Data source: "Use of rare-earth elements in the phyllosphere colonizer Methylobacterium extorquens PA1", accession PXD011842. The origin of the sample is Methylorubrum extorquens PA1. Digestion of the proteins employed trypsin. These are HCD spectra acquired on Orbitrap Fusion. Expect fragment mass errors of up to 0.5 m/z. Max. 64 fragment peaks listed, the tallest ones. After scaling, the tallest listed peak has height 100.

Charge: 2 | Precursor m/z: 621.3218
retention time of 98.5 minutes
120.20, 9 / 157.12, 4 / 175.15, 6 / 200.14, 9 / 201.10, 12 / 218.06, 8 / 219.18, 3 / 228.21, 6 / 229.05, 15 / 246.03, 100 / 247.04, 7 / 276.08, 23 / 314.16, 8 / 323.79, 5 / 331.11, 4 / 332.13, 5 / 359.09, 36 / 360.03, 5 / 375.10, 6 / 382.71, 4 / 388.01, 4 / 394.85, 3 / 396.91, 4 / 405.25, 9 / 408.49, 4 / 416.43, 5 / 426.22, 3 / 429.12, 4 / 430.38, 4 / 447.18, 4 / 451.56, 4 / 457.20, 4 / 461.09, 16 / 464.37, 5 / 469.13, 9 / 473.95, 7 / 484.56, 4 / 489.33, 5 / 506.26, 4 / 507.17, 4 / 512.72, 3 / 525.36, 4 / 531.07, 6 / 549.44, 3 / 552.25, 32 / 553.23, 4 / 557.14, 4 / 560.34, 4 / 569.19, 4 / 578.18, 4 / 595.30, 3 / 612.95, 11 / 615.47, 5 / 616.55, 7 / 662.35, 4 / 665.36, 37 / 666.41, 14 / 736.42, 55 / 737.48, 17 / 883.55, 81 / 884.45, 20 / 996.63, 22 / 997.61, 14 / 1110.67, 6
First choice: MNIFALFETR (0.99)
Modifications: none | Elemental formula: C57H88N14O15S | Intensity explained: 73% | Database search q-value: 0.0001 | Neutral mass: 1240.629 Da | Order not shown by the fragments: none
Annotated peaks:
| m/z | ion |
|---|---|
| 175.15 | y1 +R |
| 276.08 | y2 +T |
| 405.25 | y3 +E |
| 552.25 | y4 +F |
| 665.36 | y5 +L |
| 736.42 | y6 +A |
| 883.55 | y7 +F |
| 996.63 | y8 +I |
| 1110.67 | y9 +N |
| 246.03 | b2 +MN |
| 359.09 | b3 +I |
| 506.26 | b4 +F |
| 157.12 | y1-H2O |
| 228.21 | b2-H2O |
| 229.05 | b2-NH3 |
| 489.33 | b4-NH3 |
| 560.34 | b5-NH3 |
| 218.06 | a2 |
| 331.11 | a3 |
| 662.35 | a6 |
| 120.20 | imm(F) |
| 360.03 | b3 isotope |
| 553.23 | y4 isotope |
| 666.41 | y5 isotope |
| 737.48 | y6 isotope |
| 884.45 | y7 isotope |
| 997.61 | y8 isotope |